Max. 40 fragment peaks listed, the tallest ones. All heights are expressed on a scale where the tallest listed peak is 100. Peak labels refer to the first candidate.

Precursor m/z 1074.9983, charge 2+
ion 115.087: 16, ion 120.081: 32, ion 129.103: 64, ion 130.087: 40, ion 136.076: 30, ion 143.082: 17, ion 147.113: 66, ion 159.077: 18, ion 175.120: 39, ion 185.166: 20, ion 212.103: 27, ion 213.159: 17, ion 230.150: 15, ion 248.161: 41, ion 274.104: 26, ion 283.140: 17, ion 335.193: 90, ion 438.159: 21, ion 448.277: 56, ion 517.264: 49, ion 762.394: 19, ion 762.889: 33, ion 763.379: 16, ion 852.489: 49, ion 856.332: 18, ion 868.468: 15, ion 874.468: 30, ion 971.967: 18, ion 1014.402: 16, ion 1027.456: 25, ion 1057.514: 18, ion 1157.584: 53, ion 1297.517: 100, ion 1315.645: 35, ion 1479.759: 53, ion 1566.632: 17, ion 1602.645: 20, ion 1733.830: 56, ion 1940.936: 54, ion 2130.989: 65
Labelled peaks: y1 +K 147.113 | y2 +T 248.161 | y3 +S 335.193 | y4 +L 448.277 | y8 852.489 | y17 1733.830 | b2 +AA 143.082 | b9 856.332 | b11 +GT 1014.402 | b14 +PAD 1297.517 | b17 +GFT 1602.645 | y1-H2O 129.103 | y1-NH3 130.087 | y2-H2O 230.150 | b3-H2O 212.103 | b4-H2O 283.140 | a2 115.087 | internal-AS 159.077 | internal-VL-CO 185.166 | internal-VL 213.159 | internal-SAD 274.104 | imm(F) 120.081
Peptide candidates:
#1 AASADSTTEGTPADGFTVLSTK, carrying a sodium ion in place of a proton (+21.982 Da) at an undetermined site (confidence 0.40)
Neutral mass: 2147.982 Da

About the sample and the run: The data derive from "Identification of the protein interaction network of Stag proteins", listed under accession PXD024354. The sample was sourced from Homo sapiens. Recorded for this sample: strain: HCT116 RAD21-mAID-mClover OsTIR1; material: chromatin-bound protein immunoprecipitate. Digestion of the proteins employed trypsin. Instrument for these spectra: Q Exactive. Fragments with a clear isotope pattern were recalculated as singly charged ions.